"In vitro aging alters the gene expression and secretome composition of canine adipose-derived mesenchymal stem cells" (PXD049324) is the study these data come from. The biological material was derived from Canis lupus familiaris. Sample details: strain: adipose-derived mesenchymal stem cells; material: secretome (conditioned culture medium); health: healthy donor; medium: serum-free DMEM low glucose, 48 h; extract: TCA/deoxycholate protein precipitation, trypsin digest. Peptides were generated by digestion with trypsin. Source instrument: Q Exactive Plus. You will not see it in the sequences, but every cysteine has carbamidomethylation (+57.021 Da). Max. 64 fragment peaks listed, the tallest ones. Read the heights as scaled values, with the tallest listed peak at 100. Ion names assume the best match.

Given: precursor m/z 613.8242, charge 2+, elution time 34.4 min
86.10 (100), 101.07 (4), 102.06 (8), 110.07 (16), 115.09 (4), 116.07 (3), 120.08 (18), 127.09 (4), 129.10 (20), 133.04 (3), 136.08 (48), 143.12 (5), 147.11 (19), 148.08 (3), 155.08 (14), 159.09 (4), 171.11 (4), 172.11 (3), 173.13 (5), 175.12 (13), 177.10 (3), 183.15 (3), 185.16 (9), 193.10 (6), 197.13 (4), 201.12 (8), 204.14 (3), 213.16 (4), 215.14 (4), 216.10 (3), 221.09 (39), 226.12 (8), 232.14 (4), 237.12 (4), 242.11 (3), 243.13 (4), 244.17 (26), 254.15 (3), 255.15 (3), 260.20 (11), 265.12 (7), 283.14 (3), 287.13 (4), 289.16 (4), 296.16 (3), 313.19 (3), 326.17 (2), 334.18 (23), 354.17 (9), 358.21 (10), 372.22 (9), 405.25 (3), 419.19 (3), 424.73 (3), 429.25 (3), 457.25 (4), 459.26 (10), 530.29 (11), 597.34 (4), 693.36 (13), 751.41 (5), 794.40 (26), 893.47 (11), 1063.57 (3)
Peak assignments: 147.11 (y1), 244.17 (y2), 358.21 (y3), 459.26 (y4), 530.29 (y5), 693.36 (y6), 794.40 (y7), 893.47 (y8), 1063.57 (y10), 221.09 (b2), 334.18 (b3), 129.10 (y1-H2O), 193.10 (a2), 143.12 (internal GL-CO), 171.11 (internal GL), 173.13 (internal VT-CO), 185.16 (internal LV-CO), 201.12 (internal VT), 213.16 (internal LV), 216.10 (internal TN), 237.12 (internal TY-CO), 265.12 (internal TY), 287.13 (internal ATN), 86.10 (L/I immonium), 136.08 (Y immonium)
Proposed sequence: YGLVTYATNPK
Probability correct: 0.99
Other contenders: -
Mods: none; Formula: C57H87N13O17; Theoretical neutral mass: 1225.6343 Da; Precursor error: -0.4 ppm; Share of listed intensity explained: 67%; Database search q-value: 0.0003; From protein: Complement factor B (CFB, A0A8C0RS56); Organism: Canis lupus; Neutral mass: 1225.634 Da; Residues the ladder does not order: none